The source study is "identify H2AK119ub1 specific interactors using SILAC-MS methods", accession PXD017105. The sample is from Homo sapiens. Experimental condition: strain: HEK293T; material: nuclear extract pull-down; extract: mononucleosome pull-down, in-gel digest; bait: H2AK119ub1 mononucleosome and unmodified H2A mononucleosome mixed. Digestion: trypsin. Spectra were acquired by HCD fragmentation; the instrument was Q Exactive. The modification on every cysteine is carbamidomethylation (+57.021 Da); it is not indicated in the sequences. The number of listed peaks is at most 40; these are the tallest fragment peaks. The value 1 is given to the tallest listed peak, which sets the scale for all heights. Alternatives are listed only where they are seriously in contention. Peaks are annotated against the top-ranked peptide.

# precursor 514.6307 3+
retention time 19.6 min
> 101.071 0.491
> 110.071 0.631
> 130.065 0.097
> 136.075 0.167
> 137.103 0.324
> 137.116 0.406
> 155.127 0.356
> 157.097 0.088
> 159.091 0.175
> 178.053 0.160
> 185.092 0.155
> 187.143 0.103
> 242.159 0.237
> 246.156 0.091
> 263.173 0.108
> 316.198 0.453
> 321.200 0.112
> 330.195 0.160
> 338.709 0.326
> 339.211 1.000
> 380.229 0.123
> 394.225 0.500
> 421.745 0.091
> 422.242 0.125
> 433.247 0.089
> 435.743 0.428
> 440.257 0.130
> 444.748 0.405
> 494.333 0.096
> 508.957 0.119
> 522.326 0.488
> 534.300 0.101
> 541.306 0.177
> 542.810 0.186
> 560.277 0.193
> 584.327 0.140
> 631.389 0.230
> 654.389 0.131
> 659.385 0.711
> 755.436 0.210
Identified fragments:
| m/z | ion |
|---|---|
| 155.127 | y1 |
| 242.159 | y2 |
| 339.211 | y3 |
| 440.257 | y4 |
| 541.306 | y5 |
| 654.389 | y6 |
| 755.436 | y7 |
| 522.326 | b4 |
| 659.385 | b5 |
| 330.195 | b5^2+ |
| 394.225 | b6^2+ |
| 444.748 | b7^2+ |
| 137.116 | y1-18 |
| 321.200 | y3-18 |
| 433.247 | y8-18^2+ |
| 263.173 | b2-17 |
| 435.743 | b7-18^2+ |
| 542.810 | b9-18^2+ |
| 494.333 | a4 |
| 631.389 | a5 |
| 508.957 | parent-17^3+ |
| 157.097 | PS-28 internal |
| 185.092 | PS internal |
| 101.071 | imm(Q) |
| 110.071 | imm(H) |
Plausible peptides:
1. LR(+10)IEHQTITTPSK(+8) (99%)
Mods: a heavy SILAC label on R2 and a heavy SILAC label on K13 | Molecular formula: C54[13C]12H114N14[15N]6O21 | Share of listed intensity explained: 74% | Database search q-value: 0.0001 | Protein match: Replication factor C subunit 3 (RFC3, P40938) | Organism: Homo sapiens | Order not fixed by the main ion series: L1-E4